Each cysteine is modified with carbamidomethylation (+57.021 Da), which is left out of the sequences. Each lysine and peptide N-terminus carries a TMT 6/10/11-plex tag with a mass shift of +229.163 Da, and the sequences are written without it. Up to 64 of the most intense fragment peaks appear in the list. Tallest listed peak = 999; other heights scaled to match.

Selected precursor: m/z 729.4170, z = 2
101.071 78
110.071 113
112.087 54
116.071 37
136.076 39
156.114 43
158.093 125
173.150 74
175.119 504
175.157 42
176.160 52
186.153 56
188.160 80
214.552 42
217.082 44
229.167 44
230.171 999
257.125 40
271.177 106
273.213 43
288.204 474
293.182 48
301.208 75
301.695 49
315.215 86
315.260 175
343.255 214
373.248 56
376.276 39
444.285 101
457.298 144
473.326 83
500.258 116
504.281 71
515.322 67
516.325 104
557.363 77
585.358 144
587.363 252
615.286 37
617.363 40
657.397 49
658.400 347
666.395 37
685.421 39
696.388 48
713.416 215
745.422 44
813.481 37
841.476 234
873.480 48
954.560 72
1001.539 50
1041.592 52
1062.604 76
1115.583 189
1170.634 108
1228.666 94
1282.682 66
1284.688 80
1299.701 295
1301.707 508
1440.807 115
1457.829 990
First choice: LNQQQLSELR (99%)
Modifications: only the fixed ones
Chemical formula: C59[13C]4H109N18[15N]O20
Explained intensity: 60%
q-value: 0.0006
Protein: Protein Hook homolog 2 (HOOK2, Q96ED9)
Residues: 505-514
Taxon: Homo sapiens
Observed mass: 1456.819 Da
Residues whose order the peaks leave open: none
Labelled peaks:
101.071 → imm(Q)
112.087 → imm(R-NH3)
158.093 → y_1-NH3
175.119 → y_1
230.171 → intact tag
271.177 → y_2-NH3
288.204 → y_2
315.260 → a_1
343.255 → b_1
457.298 → b_2
504.281 → y_4
557.363 → a_3
585.358 → b_3
617.363 → y_5
685.421 → a_4
696.388 → b_4-NH3
713.416 → b_4
745.422 → y_6
813.481 → a_5
841.476 → b_5
873.480 → y_7
954.560 → b_6
1001.539 → y_8
1041.592 → b_7
1115.583 → y_9
1170.634 → b_8
1457.829 → prec

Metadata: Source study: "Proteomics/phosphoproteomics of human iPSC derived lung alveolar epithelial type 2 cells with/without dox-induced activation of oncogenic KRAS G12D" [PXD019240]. Sample from Homo sapiens. Recorded for this sample: strain: iPSC line with NKX2-1 GFP and SFTPC tdTomato reporters; material: iPSC-derived alveolar epithelial type 2 cells; genotype: doxycycline-inducible KRAS G12D in AAVS1; extract: whole proteome; tmt mix: doxycycline vs vehicle. enzyme=trypsin. Spectrometer: Q Exactive HF-X. Peaks come from MaxQuant's processed lists, in which most multiply charged fragments are given as 1+.